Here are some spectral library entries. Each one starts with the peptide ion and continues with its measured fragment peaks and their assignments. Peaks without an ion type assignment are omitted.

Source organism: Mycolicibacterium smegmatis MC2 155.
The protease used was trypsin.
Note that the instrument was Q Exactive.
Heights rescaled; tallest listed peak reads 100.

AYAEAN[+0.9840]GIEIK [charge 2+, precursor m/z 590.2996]
136.08 100 = immonium Y
207.11 93 = a2
235.11 42 = b2
86.10 38 = immonium L/I
745.41 18 = y7
674.37 15 = y6
945.49 14 = y9
201.09 14 = internal AE
559.34 13 = y5
147.11 12 = y1
260.20 11 = y2
173.09 10 = internal AE-28
129.10 10 = y1-18
306.14 8 = b3
84.08 8 = immonium K-17
102.06 8 = immonium E
84.05 8 = immonium E-18
415.18 8 = internal N[+0.9840]GIE
874.45 7 = y8
389.24 7 = y3
371.23 7 = y3-18
130.09 6 = y1-17
243.13 6 = internal IE
171.11 5 = internal GI
300.16 5 = internal GIE
215.14 4 = internal IE-28
272.12 4 = internal AEA
286.14 4 = internal N[+0.9840]GI
856.44 3 = y8-18
183.08 3 = internal AE-18
143.12 3 = internal GI-28
357.18 2 = internal AN[+0.9840]GI
How sure: secure

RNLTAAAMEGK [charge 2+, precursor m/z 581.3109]
129.10 100 = y1-18
84.08 95 = immonium K-17
204.14 71 = y2
698.40 45 = b7
102.06 34 = immonium E
147.11 33 = y1
104.05 32 = immonium M
86.10 29 = immonium L/I
84.05 28 = immonium E-18
829.44 27 = b8
801.44 26 = a8
130.09 25 = y1-17
315.17 25 = y3-18
627.36 23 = b6
930.49 23 = a9
958.48 22 = b9
670.40 22 = a7
186.12 21 = y2-18
333.18 14 = y3
556.32 11 = b5
599.36 9 = a6
112.09 8 = immonium R-17
464.22 7 = y4
681.37 6 = b7-17
573.30 5 = p-17^2 isotope
572.80 5 = p-17^2
528.33 5 = a5
187.11 5 = y2-17
535.26 5 = y5
How sure: secure

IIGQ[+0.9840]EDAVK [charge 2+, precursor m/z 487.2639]
86.10 100 = immonium L/I
199.18 34 = a2
747.35 18 = y7
147.11 6 = y1
129.10 5 = y1-18
72.08 4 = immonium V
317.22 4 = y3
187.07 4 = internal GQ[+0.9840]
227.18 4 = b2
246.18 4 = y2
316.11 3 = internal GQ[+0.9840]E
432.25 3 = y4
84.08 3 = immonium K-17
561.29 3 = y5
860.44 2 = y8
130.09 2 = y1-17
431.14 2 = internal GQ[+0.9840]ED
171.11 2 = internal IG
245.08 1 = internal ED
84.05 1 = immonium E-18
102.06 1 = immonium E
298.10 1 = internal GQ[+0.9840]E-18
How sure: probable